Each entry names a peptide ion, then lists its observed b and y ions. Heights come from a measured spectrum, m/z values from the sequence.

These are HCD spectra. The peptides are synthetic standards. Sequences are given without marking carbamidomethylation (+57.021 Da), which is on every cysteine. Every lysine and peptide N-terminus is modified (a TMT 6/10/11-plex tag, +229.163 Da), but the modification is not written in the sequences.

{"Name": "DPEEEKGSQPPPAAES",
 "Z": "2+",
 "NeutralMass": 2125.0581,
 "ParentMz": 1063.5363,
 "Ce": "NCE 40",
 "mz": [235.092, 345.197, 442.250, 474.219, 571.272, 665.848, 668.325, 700.335, 729.877, 778.394, 826.930, 829.378, 910.975, 1186.636, 1243.657, 1330.689, 1458.748],
 "intensity": [1, 95, 3, 19, 100, 31, 52, 15, 90, 29, 5, 10, 2, 5, 3, 4, 4],
 "annotation": ["y2", "b1", "b2", "y5", "y6", "b8 2+", "y7", "b4", "b9 2+", "y13 2+", "b11 2+", "b5", "b13 2+", "b6", "b7", "b8", "b9"]}

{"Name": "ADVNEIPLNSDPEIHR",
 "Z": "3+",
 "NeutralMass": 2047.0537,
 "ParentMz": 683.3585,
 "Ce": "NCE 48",
 "mz": [175.119, 301.207, 312.178, 326.182, 416.234, 425.262, 515.303, 554.305, 629.346, 651.357, 758.388, 853.416, 871.472, 967.459, 1080.543, 1177.596],
 "intensity": [35, 15, 9, 2, 100, 17, 37, 3, 72, 68, 43, 1, 3, 3, 1, 2],
 "annotation": ["y1", "b1", "y2", "y5 2+", "b2", "y3", "b3", "y4", "b4", "y5", "b5", "y7", "b6", "y8", "y9", "y10"]}

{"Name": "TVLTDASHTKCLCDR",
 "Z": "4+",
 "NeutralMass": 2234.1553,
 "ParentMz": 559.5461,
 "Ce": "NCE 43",
 "mz": [175.119, 290.146, 331.218, 430.286, 440.223, 450.177, 504.964, 540.778, 543.370, 563.261, 591.302, 644.418, 659.831, 703.348, 723.291, 738.866, 759.445, 796.380, 830.482, 917.514],
 "intensity": [69, 5, 47, 100, 5, 8, 3, 21, 45, 8, 43, 10, 15, 9, 12, 6, 50, 7, 11, 10],
 "annotation": ["y1", "y2", "b1", "b2", "y8 3+", "y3", "b10 3+", "y6 2+", "b3", "y4", "y7 2+", "b4", "y8 2+", "y9 2+", "y5", "y10 2+", "b5", "y11 2+", "b6", "b7"]}

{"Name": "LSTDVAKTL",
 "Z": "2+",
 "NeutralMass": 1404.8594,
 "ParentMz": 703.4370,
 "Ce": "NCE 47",
 "mz": [343.254, 430.286, 531.334, 587.366, 590.407, 646.361, 661.445, 745.429, 760.513, 816.466, 875.540, 976.588, 1063.620],
 "intensity": [37, 20, 7, 3, 12, 100, 13, 20, 8, 14, 3, 2, 4],
 "annotation": ["b1", "b2", "b3", "b7 2+", "y3", "b4", "y4", "b5", "y5", "b6", "y6", "y7", "y8"]}

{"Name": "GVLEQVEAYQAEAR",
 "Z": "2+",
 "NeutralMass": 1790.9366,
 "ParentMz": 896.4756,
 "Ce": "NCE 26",
 "mz": [175.119, 246.156, 287.192, 386.260, 499.344, 574.294, 628.387, 737.358, 756.445, 808.395, 855.514, 937.437, 984.556, 1036.506, 1055.593, 1164.564, 1218.657, 1293.607, 1346.715, 1406.691, 1417.752, 1546.795, 1617.832],
 "intensity": [70, 100, 14, 60, 50, 14, 62, 15, 39, 67, 62, 43, 43, 31, 42, 52, 27, 55, 19, 46, 33, 61, 33],
 "annotation": ["y1", "y2", "b1", "b2", "b3", "y5", "b4", "y6", "b5", "y7", "b6", "y8", "b7", "y9", "b8", "y10", "b9", "y11", "b10", "y12", "b11", "b12", "b13"]}

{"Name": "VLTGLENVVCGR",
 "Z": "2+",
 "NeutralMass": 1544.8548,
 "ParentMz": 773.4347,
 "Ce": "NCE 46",
 "mz": [175.119, 232.140, 329.239, 392.171, 442.323, 491.239, 543.370, 590.308, 600.392, 704.351, 713.476, 833.393, 842.518, 946.477, 956.561, 1003.499, 1055.630, 1104.547, 1217.631],
 "intensity": [46, 22, 100, 21, 42, 17, 24, 10, 59, 25, 38, 6, 41, 3, 32, 10, 3, 10, 11],
 "annotation": ["y1", "y2", "b1", "y3", "b2", "y4", "b3", "y5", "b4", "y6", "b5", "y7", "b6", "y8", "b7", "y9", "b8", "y10", "y11"]}

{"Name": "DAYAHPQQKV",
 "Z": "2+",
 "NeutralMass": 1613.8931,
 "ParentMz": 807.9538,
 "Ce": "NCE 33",
 "mz": [345.197, 416.234, 579.298, 603.403, 635.859, 650.335, 749.414, 787.394, 828.514, 965.573, 1036.610, 1199.673],
 "intensity": [14, 11, 18, 9, 10, 46, 19, 54, 100, 20, 12, 9],
 "annotation": ["b1", "b2", "b3", "y3", "y9 2+", "b4", "b9 2+", "b5", "y5", "y6", "y7", "y8"]}